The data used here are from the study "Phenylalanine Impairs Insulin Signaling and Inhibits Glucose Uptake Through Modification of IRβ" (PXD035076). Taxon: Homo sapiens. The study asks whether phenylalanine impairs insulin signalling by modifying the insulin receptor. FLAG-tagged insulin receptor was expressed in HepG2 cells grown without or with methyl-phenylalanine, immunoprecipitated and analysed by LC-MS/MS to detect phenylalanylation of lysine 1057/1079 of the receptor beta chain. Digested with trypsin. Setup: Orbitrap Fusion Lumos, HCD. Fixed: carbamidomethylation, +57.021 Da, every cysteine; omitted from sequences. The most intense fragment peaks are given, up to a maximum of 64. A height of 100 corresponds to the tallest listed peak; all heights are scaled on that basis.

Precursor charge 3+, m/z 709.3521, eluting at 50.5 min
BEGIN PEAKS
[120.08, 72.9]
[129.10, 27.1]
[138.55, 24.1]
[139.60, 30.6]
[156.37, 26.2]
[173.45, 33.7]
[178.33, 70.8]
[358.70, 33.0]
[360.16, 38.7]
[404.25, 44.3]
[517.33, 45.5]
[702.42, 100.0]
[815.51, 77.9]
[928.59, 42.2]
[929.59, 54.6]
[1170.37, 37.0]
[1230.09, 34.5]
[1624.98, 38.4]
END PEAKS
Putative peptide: ETNSMVEEFMLLANISVAK 0.90
Modifications: none | Chemical formula: C92H152N22O31S2 | Error: -4.3 ppm | Bonds covered: 5 of 18 | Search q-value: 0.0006 | Source protein: Exosome complex exonuclease RRP44 (DIS3, Q9Y2L1) | Residues: 658-676 | Observed mass: 2125.034 Da
Labelled peaks:
BEGIN PEAKS
[120.08, 72.9] [imm F]
[129.10, 27.1] [y_1-H2O]
[138.55, 24.1] [?]
[139.60, 30.6] [?]
[156.37, 26.2] [?]
[173.45, 33.7] [?]
[178.33, 70.8] [?]
[358.70, 33.0] [?]
[360.16, 38.7] [?]
[404.25, 44.3] [y_4]
[517.33, 45.5] [y_5]
[702.42, 100.0] [y_7]
[815.51, 77.9] [y_8]
[928.59, 42.2] [y_9]
[929.59, 54.6] [?]
[1170.37, 37.0] [?]
[1230.09, 34.5] [?]
[1624.98, 38.4] [?]
END PEAKS